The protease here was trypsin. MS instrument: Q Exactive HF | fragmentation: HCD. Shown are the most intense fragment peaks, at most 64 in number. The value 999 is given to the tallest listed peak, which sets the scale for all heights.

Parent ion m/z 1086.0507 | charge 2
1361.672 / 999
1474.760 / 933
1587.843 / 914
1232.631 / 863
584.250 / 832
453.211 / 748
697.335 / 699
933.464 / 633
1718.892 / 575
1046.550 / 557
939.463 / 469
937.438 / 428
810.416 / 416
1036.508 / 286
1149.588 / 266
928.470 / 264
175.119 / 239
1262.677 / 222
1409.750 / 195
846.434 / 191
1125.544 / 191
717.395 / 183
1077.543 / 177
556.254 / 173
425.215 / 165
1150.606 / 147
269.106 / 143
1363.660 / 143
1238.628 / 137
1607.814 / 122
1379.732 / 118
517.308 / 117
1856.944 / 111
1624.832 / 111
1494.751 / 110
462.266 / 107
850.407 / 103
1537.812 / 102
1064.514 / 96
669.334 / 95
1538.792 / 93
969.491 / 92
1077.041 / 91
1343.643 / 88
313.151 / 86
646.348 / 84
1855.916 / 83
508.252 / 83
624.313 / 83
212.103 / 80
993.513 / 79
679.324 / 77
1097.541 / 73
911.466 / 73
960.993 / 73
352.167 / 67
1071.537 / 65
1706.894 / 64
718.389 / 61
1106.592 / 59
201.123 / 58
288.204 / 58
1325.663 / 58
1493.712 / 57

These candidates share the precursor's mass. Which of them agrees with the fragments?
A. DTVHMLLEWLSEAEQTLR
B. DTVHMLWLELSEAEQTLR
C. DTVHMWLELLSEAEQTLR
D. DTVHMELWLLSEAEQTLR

Option A: DTVHMLLEWLSEAEQTLR.

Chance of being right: 99%
Ions assigned: y1 (175.119), int(TV) (201.123), int(HM) (269.106), y2 (288.204), a4 (425.215), b4 (453.211), y4 (517.308), a5 (556.254), b5 (584.250), y5 (646.348), b6-H2O (679.324), b6 (697.335), y6 (717.395), b7 (810.416), y7 (846.434), a8 (911.466), y15++ (928.470), y8 (933.464), b8 (939.463), y16-NH3++ (969.491), y9 (1046.550), prec-H2O++ (1077.041), prec-NH3++ (1077.543), a9 (1097.541), b9 (1125.544), y10 (1232.631), b10 (1238.628), b11 (1325.663), y11 (1361.672), y12 (1474.760), y13 (1587.843), y14 (1718.892)